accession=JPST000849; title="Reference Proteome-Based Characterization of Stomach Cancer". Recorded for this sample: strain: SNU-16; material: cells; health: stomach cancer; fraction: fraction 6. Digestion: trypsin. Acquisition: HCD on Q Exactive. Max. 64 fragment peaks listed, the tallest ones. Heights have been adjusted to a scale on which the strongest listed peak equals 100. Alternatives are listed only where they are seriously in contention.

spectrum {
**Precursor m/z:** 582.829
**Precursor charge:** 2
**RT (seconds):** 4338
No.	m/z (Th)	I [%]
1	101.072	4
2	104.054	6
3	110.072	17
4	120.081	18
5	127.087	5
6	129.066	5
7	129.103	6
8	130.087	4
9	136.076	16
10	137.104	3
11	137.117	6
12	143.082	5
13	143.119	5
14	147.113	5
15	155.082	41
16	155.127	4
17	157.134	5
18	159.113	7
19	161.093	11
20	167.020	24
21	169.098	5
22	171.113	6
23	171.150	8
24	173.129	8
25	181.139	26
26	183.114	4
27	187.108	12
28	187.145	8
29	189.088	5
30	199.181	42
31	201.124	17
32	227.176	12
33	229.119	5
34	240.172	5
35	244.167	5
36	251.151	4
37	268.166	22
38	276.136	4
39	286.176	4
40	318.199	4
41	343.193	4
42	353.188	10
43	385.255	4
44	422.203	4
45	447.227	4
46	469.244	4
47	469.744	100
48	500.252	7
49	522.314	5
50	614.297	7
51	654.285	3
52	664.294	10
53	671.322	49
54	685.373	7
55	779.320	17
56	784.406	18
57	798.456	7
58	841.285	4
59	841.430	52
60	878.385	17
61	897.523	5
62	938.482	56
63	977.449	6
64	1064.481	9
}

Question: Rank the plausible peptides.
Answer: IIPGIGNFGDR[+6.0201] 0.99

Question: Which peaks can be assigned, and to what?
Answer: {"120.081": "F immonium", "127.087": "internal-PG-CO", "143.119": "internal-GI-CO", "155.082": "internal-PG", "171.113": "internal-GI", "181.139": "y1", "199.181": "a2", "227.176": "b2", "268.166": "internal-IPG", "353.188": "y3", "469.744": "y9++", "500.252": "y4", "614.297": "y5", "671.322": "y6", "784.406": "y7", "841.430": "y8", "938.482": "y9"}

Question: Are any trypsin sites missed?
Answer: Count: 0.

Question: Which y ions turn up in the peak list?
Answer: y1, y3, y4, y5, y6, y7, y8 and y9.

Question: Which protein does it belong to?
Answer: Uridine-cytidine kinase-like 1 (UCKL1, Q9NWZ5), residues 518 to 528.

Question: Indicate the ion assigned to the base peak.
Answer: At m/z 469.744 the ion is y9++, which denotes the last 9 residues (PGIGNFGDR), charge 2+.